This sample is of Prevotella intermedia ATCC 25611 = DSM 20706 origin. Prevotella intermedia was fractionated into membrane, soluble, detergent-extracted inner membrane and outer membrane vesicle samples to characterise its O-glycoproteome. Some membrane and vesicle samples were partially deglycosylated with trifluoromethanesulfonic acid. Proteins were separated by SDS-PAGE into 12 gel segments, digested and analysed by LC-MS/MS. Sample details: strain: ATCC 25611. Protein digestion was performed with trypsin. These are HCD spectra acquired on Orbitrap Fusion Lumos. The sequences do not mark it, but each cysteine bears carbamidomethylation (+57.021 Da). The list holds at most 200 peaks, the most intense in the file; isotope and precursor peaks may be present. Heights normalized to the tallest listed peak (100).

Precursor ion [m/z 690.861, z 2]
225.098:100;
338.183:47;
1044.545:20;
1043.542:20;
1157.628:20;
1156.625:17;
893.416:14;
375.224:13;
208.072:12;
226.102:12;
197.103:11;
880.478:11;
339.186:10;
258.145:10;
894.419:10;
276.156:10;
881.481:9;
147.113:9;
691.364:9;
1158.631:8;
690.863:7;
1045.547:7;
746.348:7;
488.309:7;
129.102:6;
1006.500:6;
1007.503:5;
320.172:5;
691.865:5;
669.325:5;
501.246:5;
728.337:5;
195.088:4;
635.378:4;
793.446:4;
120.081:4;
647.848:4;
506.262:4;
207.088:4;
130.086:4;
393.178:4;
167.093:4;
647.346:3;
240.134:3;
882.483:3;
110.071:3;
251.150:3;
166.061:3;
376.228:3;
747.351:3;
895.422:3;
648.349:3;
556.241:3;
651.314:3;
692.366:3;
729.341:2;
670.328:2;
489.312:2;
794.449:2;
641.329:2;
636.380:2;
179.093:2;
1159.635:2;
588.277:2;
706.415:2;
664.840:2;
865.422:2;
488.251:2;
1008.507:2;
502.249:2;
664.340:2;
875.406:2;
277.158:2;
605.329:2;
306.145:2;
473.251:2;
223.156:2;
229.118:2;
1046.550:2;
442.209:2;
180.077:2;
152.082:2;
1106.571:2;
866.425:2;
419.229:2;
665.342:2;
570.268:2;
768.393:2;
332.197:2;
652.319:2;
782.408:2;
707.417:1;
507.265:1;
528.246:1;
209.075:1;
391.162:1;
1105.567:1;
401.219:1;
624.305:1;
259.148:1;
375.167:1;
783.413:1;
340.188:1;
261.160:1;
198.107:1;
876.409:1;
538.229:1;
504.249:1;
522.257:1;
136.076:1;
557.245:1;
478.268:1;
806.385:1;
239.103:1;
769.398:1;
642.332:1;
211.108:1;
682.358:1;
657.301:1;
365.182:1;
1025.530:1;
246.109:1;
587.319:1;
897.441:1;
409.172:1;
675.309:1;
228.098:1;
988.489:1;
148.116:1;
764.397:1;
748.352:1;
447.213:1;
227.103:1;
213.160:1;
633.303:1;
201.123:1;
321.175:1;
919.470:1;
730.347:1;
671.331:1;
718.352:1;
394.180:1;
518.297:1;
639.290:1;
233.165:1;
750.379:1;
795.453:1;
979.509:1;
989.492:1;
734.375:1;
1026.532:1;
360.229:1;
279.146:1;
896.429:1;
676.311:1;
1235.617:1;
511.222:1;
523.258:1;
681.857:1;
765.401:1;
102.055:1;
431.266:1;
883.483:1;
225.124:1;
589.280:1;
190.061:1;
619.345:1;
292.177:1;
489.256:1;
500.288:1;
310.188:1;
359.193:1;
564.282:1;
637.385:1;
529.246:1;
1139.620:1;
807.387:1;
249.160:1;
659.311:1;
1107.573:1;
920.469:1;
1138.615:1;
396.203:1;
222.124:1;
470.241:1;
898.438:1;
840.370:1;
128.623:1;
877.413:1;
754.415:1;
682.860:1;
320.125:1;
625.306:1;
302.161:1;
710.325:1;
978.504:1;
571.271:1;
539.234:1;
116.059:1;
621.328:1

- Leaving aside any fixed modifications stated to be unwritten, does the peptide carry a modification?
  No modification to report.

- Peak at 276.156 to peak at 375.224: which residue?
  Between the peaks lies a gap of 99.068, matching valine (V), for which the residue mass is 99.068.

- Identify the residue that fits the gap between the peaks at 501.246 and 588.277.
  That is a gap of 87.031, so it matches serine (S) (residue mass 87.032).

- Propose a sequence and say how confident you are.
  SHLYSSAFIVEK (confidence 0.99)

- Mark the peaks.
  147.113 is y1 | 276.156 is y2 | 375.224 is y3 | 488.309 is y4 | 635.378 is y5 | 706.415 is y6 | 793.446 is y7 | 880.478 is y8 | 1043.542 is y9 | 1156.625 is y10 | 647.346 is y11^2 | 225.098 is b2 | 338.183 is b3 | 501.246 is b4 | 588.277 is b5 | 675.309 is b6 | 746.348 is b7 | 893.416 is b8 | 447.213 is b8^2 | 1006.500 is b9 | 1105.567 is b10 | 129.102 is y1-H2O | 130.086 is y1-NH3 | 258.145 is y2-H2O | 1025.530 is y9-H2O | 1138.615 is y10-H2O | 207.088 is b2-H2O | 320.172 is b3-H2O | 570.268 is b5-H2O | 657.301 is b6-H2O | 728.337 is b7-H2O | 875.406 is b8-H2O | 988.489 is b9-H2O | 197.103 is a2 | 310.188 is a3 | 473.251 is a4 | 718.352 is a7 | 865.422 is a8 | 978.504 is a9 | 681.857 is precursor-H2O^2 | 690.863 is precursor^2 | 201.123 is int VE-CO | 211.108 is int VE-H2O | 213.160 is int IV | 223.156 is int HL-CO | 228.098 is int SSA-H2O | 229.118 is int VE | 233.165 is int FI-CO | 246.109 is int SSA | 251.150 is int HL | 261.160 is int FI | 306.145 is int SAF | 332.197 is int AFI | 360.229 is int FIV | 393.178 is int SSAF | 409.172 is int YSSA | 419.229 is int SAFI | 431.266 is int AFIV | 102.055 is immonium E | 110.071 is immonium H | 120.081 is immonium F | 136.076 is immonium Y | 148.116 is y1 isotope | 198.107 is a2 isotope | 226.102 is b2 isotope | 227.103 is b2 2nd isotope | 259.148 is y2-H2O isotope | 277.158 is y2 isotope | 321.175 is b3-H2O isotope | 339.186 is b3 isotope | 340.188 is b3 2nd isotope | 376.228 is y3 isotope | 394.180 is int SSAF isotope | 489.312 is y4 isotope | 502.249 is b4 isotope | 571.271 is b5-H2O isotope | 589.280 is b5 isotope | 636.380 is y5 isotope | 637.385 is y5 2nd isotope | 647.848 is y11^2 isotope | 648.349 is y11^2 2nd isotope | 676.311 is b6 isotope | 682.358 is precursor-H2O^2 isotope | 682.860 is precursor-H2O^2 2nd isotope | 691.364 is precursor^2 isotope | 691.865 is precursor^2 2nd isotope | 692.366 is precursor^2 3rd isotope | 707.417 is y6 isotope | 729.341 is b7-H2O isotope | 730.347 is b7-H2O 2nd isotope | 747.351 is b7 isotope | 748.352 is b7 2nd isotope | 794.449 is y7 isotope | 795.453 is y7 2nd isotope | 866.425 is a8 isotope | 876.409 is b8-H2O isotope | 877.413 is b8-H2O 2nd isotope | 881.481 is y8 isotope | 882.483 is y8 2nd isotope | 883.483 is y8 3rd isotope | 894.419 is b8 isotope | 895.422 is b8 2nd isotope | 896.429 is b8 3rd isotope | 989.492 is b9-H2O isotope | 1007.503 is b9 isotope | 1008.507 is b9 2nd isotope | 1026.532 is y9-H2O isotope | 1044.545 is y9 isotope | 1045.547 is y9 2nd isotope | 1046.550 is y9 3rd isotope | 1106.571 is b10 isotope | 1107.573 is b10 2nd isotope | 1139.620 is y10-H2O isotope | 1157.628 is y10 isotope | 1158.631 is y10 2nd isotope | 1159.635 is y10 3rd isotope

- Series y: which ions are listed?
  y1, y2, y3, y4, y5, y6, y7, y8, y9, y10 and y11.